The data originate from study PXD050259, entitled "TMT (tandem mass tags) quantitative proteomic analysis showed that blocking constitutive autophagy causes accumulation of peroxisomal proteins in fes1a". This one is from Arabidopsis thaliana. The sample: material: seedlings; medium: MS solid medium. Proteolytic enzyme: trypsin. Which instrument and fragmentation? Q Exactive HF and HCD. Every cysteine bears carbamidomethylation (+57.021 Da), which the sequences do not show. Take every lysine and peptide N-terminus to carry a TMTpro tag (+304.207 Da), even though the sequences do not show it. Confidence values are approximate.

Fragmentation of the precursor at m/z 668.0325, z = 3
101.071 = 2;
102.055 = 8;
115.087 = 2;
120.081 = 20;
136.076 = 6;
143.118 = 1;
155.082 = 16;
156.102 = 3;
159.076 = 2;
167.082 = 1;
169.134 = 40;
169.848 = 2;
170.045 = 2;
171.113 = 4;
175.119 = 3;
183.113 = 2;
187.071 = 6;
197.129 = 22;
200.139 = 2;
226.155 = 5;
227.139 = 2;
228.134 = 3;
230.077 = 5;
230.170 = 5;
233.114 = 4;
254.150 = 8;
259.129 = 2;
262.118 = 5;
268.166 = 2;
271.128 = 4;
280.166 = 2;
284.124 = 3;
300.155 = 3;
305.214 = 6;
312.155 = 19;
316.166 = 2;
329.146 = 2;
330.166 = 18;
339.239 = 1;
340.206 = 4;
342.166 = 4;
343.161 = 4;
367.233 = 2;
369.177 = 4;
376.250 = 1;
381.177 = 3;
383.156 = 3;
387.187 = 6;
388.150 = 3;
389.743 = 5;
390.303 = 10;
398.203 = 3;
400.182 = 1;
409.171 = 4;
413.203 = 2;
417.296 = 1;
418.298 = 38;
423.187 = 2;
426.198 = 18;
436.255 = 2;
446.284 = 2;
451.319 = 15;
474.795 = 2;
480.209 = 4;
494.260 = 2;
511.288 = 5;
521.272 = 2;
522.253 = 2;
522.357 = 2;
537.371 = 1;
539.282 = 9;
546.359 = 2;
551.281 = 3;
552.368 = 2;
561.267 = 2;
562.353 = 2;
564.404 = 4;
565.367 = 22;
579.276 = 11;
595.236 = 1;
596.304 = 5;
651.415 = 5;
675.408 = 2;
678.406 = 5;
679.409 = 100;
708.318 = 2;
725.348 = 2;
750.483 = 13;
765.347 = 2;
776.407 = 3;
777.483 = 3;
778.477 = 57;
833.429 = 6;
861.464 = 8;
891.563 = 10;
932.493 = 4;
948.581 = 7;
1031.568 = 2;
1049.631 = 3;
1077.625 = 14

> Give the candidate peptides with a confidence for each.
IFNVLGEPVDNLGPVD
Posterior probability: 99%

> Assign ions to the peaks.
y2 233.114
y3 330.166
y4 387.187
b1 418.298
b2 565.367
b3 679.409
b4 778.477
b5 891.563
b6 948.581
b7 1077.625
y3-H2O 312.155
y4-H2O 369.177
y6-H2O 596.304
a1 390.303
a2 537.371
a3 651.415
a4 750.483
a7 1049.631
internal-LG-CO 143.118
internal-GP 155.082
internal-GE-CO 159.076
internal-PV-CO 169.134
internal-LG 171.113
internal-GE 187.071
internal-PV 197.129
internal-NL-CO 200.139
internal-NL 228.134
internal-DN 230.077
internal-GPV 254.150
internal-FN 262.118
internal-LGP 268.166
internal-GEP 284.124
internal-LGE 300.155
internal-VDN 329.146
internal-DNL 343.161
internal-LGPV 367.233
internal-DNLG 400.182
internal-PVDN 426.198
internal-PVDNL 539.282
E immonium 102.055
F immonium 120.081
intact tag 305.214